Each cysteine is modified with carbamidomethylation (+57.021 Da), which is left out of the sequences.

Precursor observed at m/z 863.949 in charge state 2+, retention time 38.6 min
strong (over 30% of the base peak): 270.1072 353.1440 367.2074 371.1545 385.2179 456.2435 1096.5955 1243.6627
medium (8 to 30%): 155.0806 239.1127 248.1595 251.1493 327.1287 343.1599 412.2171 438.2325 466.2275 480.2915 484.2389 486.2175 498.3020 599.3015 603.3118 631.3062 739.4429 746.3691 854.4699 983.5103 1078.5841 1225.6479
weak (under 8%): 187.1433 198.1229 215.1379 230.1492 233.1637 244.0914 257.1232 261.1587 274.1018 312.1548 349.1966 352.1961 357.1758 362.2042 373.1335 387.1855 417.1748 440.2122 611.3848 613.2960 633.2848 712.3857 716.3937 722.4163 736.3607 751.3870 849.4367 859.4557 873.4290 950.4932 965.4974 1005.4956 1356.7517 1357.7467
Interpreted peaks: y2+ (248.16); y3+ (385.22); y4+ (498.30); y5+ (611.38); y6+ (739.44); y7+ (854.47); y8+ (983.51); y9+ (1096.60); y10+ (1243.66); y11+ (1356.75); b2+ (155.08); b3+ (270.11); b4+ (371.15); b5+ (484.24); b6+ (631.31); b8+ (873.43); y2-H2O+ (230.15); y3-H2O+ (367.21); y4-H2O+ (480.29); y6-NH3+ (722.42); y8-H2O+ (965.50); y9-H2O+ (1078.58); y10-H2O+ (1225.65); b4-H2O+ (353.14); b5-H2O+ (466.23); b6-H2O+ (613.30); a4+ (343.16); a5+ (456.24); a6+ (603.31); internal TL-CO (187.14); internal TL (215.14); internal LF-CO (233.16); internal HT (239.11); internal DQ (244.09); internal IH (251.15); internal LF (261.16); internal GDT (274.10); internal IHT (352.20); internal DQL (357.18); internal TLF (362.20); internal EDQ (373.13); internal GDTL (387.19); internal LEDQ (486.22); y11+ isotope (1357.75)
Suggested sequence: PGDTLFLEDQLIHTK 0.99
Backbone bonds with an ion: 12 of 14
Species: Flavobacterium johnsoniae
Measured neutral mass: 1725.883 Da
Specificity: one end was not made by the enzyme
Order not fixed by the main ion series: P1-G2, T14-K15

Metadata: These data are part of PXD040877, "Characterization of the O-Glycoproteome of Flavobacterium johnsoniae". Sample organism: Flavobacterium johnsoniae UW101. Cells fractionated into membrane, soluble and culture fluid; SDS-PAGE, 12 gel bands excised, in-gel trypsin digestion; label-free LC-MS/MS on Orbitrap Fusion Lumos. Sample details: strain: UW101; material: soluble fraction; extract: SDS-PAGE gel bands, trypsin digest. Proteins were proteolysed with trypsin. The data come from Orbitrap Fusion Lumos.